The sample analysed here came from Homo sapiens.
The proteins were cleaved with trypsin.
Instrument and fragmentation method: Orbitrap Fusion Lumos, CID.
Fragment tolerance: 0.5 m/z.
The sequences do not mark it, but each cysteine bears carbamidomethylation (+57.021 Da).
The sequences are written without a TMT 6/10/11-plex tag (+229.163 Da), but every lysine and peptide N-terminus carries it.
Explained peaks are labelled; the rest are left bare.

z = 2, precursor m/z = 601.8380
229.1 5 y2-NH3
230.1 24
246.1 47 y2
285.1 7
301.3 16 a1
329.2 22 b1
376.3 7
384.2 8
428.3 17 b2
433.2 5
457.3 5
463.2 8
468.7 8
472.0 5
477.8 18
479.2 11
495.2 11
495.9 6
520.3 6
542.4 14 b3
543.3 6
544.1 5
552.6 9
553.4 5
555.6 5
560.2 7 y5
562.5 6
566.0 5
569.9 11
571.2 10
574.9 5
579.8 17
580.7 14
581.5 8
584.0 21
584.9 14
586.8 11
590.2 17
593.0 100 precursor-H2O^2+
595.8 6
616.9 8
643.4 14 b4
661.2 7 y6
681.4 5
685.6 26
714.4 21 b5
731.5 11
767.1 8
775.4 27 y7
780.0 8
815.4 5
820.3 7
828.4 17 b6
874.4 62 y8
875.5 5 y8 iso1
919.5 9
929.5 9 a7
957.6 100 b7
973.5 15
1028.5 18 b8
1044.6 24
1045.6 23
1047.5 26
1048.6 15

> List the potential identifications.
VVNTANEAR, very strong, 99%

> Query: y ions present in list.
y2, y5, y6, y7 and y8.

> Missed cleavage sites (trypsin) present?
None.